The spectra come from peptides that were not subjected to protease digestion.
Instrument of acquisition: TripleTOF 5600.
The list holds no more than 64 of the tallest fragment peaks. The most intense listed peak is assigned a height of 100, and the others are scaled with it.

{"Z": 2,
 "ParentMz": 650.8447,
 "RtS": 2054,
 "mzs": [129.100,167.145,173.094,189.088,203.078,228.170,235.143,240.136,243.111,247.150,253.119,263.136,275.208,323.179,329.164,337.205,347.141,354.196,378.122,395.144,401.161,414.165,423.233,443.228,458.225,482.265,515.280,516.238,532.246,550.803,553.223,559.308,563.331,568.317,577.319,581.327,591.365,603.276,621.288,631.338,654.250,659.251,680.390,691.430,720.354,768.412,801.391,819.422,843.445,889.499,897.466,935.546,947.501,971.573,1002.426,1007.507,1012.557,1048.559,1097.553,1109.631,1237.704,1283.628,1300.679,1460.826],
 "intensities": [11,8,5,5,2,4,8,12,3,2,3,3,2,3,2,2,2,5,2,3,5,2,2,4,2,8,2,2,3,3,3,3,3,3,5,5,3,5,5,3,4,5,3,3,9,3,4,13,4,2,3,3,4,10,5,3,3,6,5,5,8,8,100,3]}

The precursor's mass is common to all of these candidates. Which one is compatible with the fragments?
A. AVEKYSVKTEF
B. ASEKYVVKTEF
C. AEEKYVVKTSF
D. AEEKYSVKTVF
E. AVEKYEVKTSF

C
The matched b and y ions number 0 for A, 0 for B, 13 for C, 6 for D and 7 for E.

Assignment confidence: firm
Marked peaks: {"253.119": "y2 +SF", "482.265": "y4 +KT", "581.327": "y5 +V", "680.390": "y6 +V", "843.445": "y7 +Y", "971.573": "y8 +K", "550.803": "y9^2 +E", "458.225": "b4", "621.288": "b5 +Y", "720.354": "b6 +V", "819.422": "b7 +V", "947.501": "b8 +K", "1048.559": "b9 +T", "603.276": "b5-18", "559.308": "b10-18^2", "173.094": "a2", "1300.679": "precursor"}